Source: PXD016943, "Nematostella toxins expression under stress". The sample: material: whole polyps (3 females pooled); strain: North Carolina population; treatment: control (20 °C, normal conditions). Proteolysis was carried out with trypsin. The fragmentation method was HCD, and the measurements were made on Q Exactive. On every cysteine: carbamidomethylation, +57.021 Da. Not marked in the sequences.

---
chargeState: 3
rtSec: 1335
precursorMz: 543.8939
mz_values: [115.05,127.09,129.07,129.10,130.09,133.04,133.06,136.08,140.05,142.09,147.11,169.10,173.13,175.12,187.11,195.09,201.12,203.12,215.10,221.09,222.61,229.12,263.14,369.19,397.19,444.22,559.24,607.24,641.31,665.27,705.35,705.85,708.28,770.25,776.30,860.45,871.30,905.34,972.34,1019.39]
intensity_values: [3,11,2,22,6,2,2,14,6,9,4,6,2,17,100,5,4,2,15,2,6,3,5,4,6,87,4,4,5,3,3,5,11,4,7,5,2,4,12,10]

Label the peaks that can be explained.
133.04 C(cam) immonium, 173.13 VT-CO internal, 175.12 y1+, 187.11 a2+, 195.09 GH internal, 201.12 VT internal, 215.10 b2+, 222.61 y4++, 397.19 TTGH internal, 444.22 y4+, 559.24 y5+, 607.24 y11++, 708.28 y13++, 776.30 y7+, 905.34 y8+, 1019.39 y9+

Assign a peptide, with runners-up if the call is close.
1. DVTTGHNEGCDPGDR: near certain

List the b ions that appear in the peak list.
b2.

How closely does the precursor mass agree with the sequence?
theoretical_mz=543.8901; error=+7.0 ppm.

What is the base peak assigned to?
The peak at m/z 187.11 is the ion a2+, which here means the first 2 residues (DV), charge 1+, minus CO.

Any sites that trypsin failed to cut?
Count: 0.